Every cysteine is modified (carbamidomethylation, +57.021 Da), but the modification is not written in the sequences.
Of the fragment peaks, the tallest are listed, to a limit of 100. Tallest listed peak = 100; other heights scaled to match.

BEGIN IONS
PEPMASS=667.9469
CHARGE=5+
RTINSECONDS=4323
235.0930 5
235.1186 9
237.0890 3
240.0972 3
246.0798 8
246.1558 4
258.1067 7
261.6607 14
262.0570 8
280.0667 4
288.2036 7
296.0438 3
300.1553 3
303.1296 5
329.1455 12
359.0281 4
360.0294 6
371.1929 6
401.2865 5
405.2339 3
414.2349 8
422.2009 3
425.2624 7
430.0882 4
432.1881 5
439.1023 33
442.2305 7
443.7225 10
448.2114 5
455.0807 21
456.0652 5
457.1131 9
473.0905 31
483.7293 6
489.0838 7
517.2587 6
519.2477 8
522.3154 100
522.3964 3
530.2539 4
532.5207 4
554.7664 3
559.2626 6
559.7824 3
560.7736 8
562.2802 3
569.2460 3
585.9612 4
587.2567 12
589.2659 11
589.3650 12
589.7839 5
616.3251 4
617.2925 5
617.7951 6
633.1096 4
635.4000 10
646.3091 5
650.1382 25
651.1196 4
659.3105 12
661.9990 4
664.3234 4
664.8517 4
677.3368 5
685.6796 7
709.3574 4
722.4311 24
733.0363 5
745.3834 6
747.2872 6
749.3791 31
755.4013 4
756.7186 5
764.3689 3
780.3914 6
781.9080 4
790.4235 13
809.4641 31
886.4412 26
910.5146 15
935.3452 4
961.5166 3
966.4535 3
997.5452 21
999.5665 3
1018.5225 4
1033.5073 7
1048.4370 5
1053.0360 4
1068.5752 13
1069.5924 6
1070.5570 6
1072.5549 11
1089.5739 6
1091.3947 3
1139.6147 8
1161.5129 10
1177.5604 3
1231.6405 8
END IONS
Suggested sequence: AAADLPHKDQALPPHPQSHNAAASTSSLPHLR
Match confidence: 0.99
Not ruled out: -
Formula: C144H227N47O45 | Theoretical neutral mass: 3334.6919 Da | Precursor error: +1.9 ppm | Matched intensity: 39% | Bond coverage: 17 of 31 | Species: Leishmania tarentolae | Stretches of unproven order: A1-D4, P6-A11, P14-H15, P16-N20, L31-R32
Fragment annotation: 522.3154 = y4; 809.4641 = y7; 722.4311 = y6; 997.5452 = y9; 910.5146 = y8; 261.6607 = y4^2+; 1068.5752 = y10; 329.1455 = b4; 635.4000 = y5; 1231.6405 = b12; 414.2349 = a5; 1139.6147 = y11; 258.1067 = internal-AAD; 442.2305 = b5; 425.2624 = y3; 288.2036 = y2; 780.3914 = b23^3+; 371.1929 = internal-AADL; 677.3368 = internal-PHKDQA; 733.0363 = b21^3+; 756.7186 = b22^3+; 709.3574 = b20^3+; 781.9080 = b15^2+; 1053.0360 = y20^2+; 616.3251 = b12^2+; 664.8517 = b13^2+; 405.2339 = y7^2+; 300.1553 = internal-ADL; 559.7824 = b11^2+

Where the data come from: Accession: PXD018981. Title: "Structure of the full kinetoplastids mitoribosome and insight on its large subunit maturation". Organisms in this study: Leishmania tarentolae and Trypanosoma cruzi cruzi. Protein cleavage by trypsin. MS instrument: Q Exactive | fragmentation: HCD.